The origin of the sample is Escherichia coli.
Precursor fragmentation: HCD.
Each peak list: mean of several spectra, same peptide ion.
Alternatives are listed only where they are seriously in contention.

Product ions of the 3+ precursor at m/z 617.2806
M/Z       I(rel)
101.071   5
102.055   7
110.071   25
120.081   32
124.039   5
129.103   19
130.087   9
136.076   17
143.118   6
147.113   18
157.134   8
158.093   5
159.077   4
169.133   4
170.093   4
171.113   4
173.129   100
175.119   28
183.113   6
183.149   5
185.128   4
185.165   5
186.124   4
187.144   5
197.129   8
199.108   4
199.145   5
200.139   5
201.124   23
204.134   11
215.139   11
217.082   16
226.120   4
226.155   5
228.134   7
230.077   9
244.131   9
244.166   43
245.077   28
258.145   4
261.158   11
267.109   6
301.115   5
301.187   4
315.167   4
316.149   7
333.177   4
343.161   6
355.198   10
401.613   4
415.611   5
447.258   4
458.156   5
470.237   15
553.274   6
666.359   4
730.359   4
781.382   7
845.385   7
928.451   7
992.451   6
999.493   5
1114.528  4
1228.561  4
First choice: SLDEINDAFDLM(ox)HEGK - 99%
Formula: C78H120N20O30S
Share of listed intensity explained: 64%
Backbone bonds with an ion: 9 of 15
Protein: S-(hydroxymethyl)glutathione dehydrogenase (frmA, P25437)
Residues: 346-361
Order not shown by the fragments: S1-L2, E4-A8, L11-M12
Assignments:
mz,ion
102.055,Imm-E
110.071,Imm-H
120.081,Imm-F
129.103,y1-H2O
130.087,y1-NH3
147.113,y1
173.129,a2
183.113,b2-H2O
186.124,y2-H2O
200.139,internal IN-CO
201.124,b2
204.134,y2
217.082,internal DE-CO
228.134,internal IN
230.077,internal ND
245.077,internal DE
267.109,internal HE
301.115,internal NDA
315.167,y3-H2O
316.149,b3
333.177,y3
343.161,internal IND
470.237,y4
553.274,y5-CH4SO
666.359,y6-CH4SO
730.359,y6
781.382,y7-CH4SO
845.385,y7
928.451,y8-CH4SO
992.451,y8
999.493,y9-CH4SO
1114.528,y10-CH4SO
1228.561,y11-CH4SO